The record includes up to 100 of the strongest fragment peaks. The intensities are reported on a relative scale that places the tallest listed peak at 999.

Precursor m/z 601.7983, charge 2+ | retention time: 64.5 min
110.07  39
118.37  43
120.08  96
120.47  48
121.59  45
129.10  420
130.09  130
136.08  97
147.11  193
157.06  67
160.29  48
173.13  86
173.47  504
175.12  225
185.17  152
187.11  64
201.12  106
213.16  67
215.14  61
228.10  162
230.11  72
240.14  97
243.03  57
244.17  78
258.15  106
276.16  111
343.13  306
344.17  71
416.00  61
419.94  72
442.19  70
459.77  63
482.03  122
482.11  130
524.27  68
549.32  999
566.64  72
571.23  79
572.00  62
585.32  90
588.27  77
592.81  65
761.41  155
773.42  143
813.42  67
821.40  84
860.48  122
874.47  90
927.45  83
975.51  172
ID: (fo)-GAADVEKVEEK (0.85); else something unlisted (0.15)
Mods: formylation on the N-terminus; Calculated monoisotopic mass: 1201.5826 Da; Precursor mass error: -0.5 ppm; Matched intensity: 34%; Species: Homo sapiens; Precursor neutral mass: 1201.582 Da; Order not fixed by the main ion series: G1-A2, K7-E9
Identified fragments: 129.10 -> y1-H2O | 130.09 -> y1-NH3 | 147.11 -> y1 | 157.06 -> b2 | 228.10 -> b3 | 258.15 -> y2-H2O | 276.16 -> y2 | 343.13 -> b4 | 442.19 -> b5 | 571.23 -> b6 | 592.81 -> p-H2O^2 | 761.41 -> y6 | 860.48 -> y7 | 927.45 -> b9 | 975.51 -> y8

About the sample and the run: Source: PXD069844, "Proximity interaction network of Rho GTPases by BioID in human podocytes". Sample: Homo sapiens. Protease used: trypsin. Acquisition was done on Orbitrap Fusion.